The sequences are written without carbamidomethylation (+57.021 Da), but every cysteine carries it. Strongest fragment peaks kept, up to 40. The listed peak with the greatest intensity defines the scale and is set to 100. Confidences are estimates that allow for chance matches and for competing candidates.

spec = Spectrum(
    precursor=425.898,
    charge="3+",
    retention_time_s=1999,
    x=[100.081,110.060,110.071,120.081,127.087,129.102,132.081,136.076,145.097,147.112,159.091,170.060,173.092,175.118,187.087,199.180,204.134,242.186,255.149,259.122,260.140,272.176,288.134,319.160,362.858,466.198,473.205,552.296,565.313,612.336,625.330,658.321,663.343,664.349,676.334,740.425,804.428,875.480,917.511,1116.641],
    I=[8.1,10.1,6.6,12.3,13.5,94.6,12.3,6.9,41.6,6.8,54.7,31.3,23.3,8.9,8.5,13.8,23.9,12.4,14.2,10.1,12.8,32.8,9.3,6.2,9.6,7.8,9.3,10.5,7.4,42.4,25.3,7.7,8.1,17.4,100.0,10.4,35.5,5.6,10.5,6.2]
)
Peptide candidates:
* ATWLKPLM(ox)DGK	very strong
Formula: C58H94N14O16S | Calculated mass: 1274.6693 Da | Intensity explained: 66% | Bonds covered: 8 of 10 | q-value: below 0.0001 | Protein match: Uncharacterized protein (SMACR_07559, A0A8S8ZYA4)
Fragment annotation: 147.11 y1 +K | 204.13 y2 +G | 319.16 y3 +D | 466.20 y4 +M(ox) | 676.33 y6 +PL | 804.43 y7 +K | 917.51 y8 +L | 552.30 y9^2 +W | 173.09 b2 +AT | 129.10 y1-H2O | 612.34 y6-CH4SO | 658.32 y6-H2O | 740.43 y7-CH4SO | 145.10 a2 | 242.19 int(LK) | 260.14 int(TW-CO) | 288.13 int(TW) | 473.21 int(PLM(ox)D) | 159.09 imm(W)

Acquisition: Sample organism: Sordaria macrospora. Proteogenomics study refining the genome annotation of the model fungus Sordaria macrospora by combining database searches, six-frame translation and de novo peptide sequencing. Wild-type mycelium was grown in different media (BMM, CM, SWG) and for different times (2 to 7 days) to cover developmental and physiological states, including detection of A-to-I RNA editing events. The proteins had been digested by trypsin.